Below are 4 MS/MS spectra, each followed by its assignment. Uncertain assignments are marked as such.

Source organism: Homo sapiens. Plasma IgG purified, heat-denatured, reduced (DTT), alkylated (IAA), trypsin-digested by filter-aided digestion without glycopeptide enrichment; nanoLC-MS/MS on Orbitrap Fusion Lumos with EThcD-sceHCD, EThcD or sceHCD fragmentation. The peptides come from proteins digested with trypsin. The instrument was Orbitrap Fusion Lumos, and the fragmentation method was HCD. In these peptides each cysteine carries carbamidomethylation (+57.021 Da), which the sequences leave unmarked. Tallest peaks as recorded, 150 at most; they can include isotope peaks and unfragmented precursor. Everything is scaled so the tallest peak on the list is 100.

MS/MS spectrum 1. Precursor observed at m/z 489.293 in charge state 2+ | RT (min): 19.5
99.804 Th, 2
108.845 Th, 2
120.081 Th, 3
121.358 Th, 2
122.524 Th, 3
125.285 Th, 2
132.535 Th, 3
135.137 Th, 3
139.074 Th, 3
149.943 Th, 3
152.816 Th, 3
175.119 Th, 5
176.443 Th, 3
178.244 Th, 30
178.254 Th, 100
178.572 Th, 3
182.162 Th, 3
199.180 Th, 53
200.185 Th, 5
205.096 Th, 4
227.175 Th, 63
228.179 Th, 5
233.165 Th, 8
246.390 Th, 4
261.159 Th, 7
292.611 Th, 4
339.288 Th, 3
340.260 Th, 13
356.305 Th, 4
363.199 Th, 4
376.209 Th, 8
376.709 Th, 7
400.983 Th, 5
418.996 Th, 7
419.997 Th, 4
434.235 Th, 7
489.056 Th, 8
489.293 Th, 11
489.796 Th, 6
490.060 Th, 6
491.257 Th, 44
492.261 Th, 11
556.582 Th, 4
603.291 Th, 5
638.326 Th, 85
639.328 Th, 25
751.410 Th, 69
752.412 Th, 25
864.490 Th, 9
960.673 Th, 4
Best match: unassigned

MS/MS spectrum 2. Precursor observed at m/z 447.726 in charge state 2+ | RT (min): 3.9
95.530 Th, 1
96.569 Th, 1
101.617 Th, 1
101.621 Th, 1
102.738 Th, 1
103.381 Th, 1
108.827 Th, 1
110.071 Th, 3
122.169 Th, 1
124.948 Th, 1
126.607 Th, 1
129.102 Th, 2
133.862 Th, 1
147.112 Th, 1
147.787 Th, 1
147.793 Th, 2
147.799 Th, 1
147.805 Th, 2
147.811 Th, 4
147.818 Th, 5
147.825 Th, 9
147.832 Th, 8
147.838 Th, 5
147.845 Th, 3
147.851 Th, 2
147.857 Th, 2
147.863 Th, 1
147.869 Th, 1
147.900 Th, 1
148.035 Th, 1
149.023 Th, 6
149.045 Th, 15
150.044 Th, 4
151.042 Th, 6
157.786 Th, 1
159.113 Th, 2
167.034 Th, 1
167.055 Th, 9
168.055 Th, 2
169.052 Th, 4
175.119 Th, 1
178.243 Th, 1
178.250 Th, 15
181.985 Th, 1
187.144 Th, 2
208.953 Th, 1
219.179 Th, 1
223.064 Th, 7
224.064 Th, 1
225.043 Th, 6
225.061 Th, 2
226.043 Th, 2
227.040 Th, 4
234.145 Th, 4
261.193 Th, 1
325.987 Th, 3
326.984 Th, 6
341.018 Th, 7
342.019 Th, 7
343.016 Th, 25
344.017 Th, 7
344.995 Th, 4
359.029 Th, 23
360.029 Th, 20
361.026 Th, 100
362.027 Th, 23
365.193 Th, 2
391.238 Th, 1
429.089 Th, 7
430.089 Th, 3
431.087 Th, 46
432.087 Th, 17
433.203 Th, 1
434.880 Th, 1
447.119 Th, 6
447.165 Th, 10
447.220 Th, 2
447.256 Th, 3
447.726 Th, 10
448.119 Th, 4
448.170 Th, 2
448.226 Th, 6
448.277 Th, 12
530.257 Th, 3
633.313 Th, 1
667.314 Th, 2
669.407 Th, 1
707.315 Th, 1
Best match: no peptide assigned

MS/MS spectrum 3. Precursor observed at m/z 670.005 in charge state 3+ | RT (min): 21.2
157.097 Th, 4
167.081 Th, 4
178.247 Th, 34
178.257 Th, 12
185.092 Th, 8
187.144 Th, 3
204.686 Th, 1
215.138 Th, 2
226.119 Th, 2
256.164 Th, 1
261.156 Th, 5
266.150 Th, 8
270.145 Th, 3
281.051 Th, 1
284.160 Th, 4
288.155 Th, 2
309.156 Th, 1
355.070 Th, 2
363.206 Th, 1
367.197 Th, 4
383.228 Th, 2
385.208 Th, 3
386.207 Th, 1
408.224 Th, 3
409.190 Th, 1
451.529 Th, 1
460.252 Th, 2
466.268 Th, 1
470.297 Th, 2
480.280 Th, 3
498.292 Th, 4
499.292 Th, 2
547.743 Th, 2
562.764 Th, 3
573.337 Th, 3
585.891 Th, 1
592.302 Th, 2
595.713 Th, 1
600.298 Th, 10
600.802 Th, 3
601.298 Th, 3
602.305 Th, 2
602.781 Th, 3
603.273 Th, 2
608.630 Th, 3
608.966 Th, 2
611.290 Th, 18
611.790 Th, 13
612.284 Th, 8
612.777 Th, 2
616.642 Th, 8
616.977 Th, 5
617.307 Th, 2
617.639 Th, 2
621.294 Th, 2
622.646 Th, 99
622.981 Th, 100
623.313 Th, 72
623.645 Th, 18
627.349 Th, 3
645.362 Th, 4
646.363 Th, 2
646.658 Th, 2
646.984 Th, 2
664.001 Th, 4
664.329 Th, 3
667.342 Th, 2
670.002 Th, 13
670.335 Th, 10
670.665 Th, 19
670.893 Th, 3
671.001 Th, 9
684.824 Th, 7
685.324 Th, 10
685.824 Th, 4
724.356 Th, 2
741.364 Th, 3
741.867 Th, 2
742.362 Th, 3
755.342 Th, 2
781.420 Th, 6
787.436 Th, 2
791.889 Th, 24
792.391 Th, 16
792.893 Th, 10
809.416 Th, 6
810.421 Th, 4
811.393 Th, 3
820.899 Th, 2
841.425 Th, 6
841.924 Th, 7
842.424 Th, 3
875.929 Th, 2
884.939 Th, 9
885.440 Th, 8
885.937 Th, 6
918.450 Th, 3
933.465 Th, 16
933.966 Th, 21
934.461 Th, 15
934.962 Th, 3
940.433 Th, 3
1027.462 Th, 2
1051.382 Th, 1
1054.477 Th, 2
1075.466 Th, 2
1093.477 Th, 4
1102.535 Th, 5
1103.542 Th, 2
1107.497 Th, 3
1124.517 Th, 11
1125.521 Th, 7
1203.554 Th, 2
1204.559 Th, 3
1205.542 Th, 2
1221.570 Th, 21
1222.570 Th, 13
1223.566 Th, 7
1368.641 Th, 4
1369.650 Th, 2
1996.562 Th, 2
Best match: AAPSVTLFPPSSEELQANK with a sodium ion in place of a proton (+21.982 Da); the site is not settled
Estimated confidence: highly likely
Labelled peaks: y2 = 261.156, y4 = 460.252, y5 = 573.337, y6 = 724.356, y8 = 940.433, y9 = 1027.462, y10 = 1124.517, y10++ = 562.764, y11 = 1221.570, y11++ = 611.290, y12 = 1368.641, y12++ = 684.824, y13++ = 741.364, y14++ = 791.889, y15++ = 841.425, y16++ = 884.939, y17++ = 933.465, y17+++ = 622.646, b8 = 787.436, y10-NH3 = 1107.497, y11-H2O = 1203.554, y11-NH3++ = 602.781, y16-H2O++ = 875.929, b4-H2O = 309.156, b5-H2O = 408.224, precursor-H2O+++ = 664.001, precursor+++ = 670.002, internal-PSV-H2O = 266.150, internal-SVT-H2O = 270.145, internal-PSV = 284.160, internal-SVT = 288.155, internal-PSVT = 385.208, internal-PSVTL = 498.292, internal-PSVTLF = 645.362, internal-PSVTL isotope = 499.292, y11++ isotope = 611.790, y17+++ isotope = 622.981, y17+++ 2nd isotope = 623.313, y17+++ 3rd isotope = 623.645, internal-PSVTLF isotope = 646.363, precursor+++ isotope = 670.335, precursor+++ 2nd isotope = 670.665, precursor+++ 3rd isotope = 671.001, y12++ isotope = 685.324, y12++ 2nd isotope = 685.824, y13++ isotope = 741.867, y13++ 2nd isotope = 742.362, y14++ isotope = 792.391, y14++ 2nd isotope = 792.893, y15++ isotope = 841.924, y15++ 2nd isotope = 842.424, y16++ isotope = 885.440, y16++ 2nd isotope = 885.937, y17++ isotope = 933.966, y17++ 2nd isotope = 934.461, y17++ 3rd isotope = 934.962, y10 isotope = 1125.521, y11-H2O isotope = 1204.559, y11 isotope = 1222.570, y11 2nd isotope = 1223.566, y12 isotope = 1369.650

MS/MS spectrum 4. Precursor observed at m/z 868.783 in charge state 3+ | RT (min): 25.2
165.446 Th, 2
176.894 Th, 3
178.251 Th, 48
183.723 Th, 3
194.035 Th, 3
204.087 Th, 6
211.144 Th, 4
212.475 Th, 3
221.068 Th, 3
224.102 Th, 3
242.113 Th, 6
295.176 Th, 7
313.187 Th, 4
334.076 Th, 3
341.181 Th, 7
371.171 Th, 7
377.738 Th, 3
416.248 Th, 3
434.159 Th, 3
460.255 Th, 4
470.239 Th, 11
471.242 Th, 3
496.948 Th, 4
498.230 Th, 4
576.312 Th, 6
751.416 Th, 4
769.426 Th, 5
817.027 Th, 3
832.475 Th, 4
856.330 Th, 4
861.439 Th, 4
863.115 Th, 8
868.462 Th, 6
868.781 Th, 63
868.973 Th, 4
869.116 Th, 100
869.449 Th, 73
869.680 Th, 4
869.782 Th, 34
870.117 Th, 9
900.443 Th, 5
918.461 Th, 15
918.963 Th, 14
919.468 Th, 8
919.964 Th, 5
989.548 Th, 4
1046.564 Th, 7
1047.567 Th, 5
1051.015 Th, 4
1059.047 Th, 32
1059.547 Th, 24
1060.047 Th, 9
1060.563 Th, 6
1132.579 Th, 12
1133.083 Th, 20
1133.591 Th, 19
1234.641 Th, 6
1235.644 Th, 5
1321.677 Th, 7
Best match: GPSVFPLAPCSR[Methyl]STSGGTAALGCLVK
Estimated confidence: less likely
Labelled peaks: y5 = 576.312, y8++ = 416.248, y10 = 989.548, y11 = 1046.564, y13 = 1234.641, y14 = 1321.677, y18++ = 918.461, y21++ = 1059.047, y22++ = 1132.579, b3 = 242.113, b4 = 341.181, b8 = 769.426, b3-H2O = 224.102, b5-H2O = 470.239, b8-H2O = 751.416, a4 = 313.187, precursor-NH3+++ = 863.115, precursor+++ = 868.781, internal-PL = 211.144, b5-H2O isotope = 471.242, precursor+++ isotope = 869.116, precursor+++ 2nd isotope = 869.449, precursor+++ 3rd isotope = 869.782, y18++ isotope = 918.963, y18++ 2nd isotope = 919.468, y18++ 3rd isotope = 919.964, y11 isotope = 1047.567, y21++ isotope = 1059.547, y21++ 2nd isotope = 1060.047, y22++ isotope = 1133.083, y22++ 2nd isotope = 1133.591, y13 isotope = 1235.644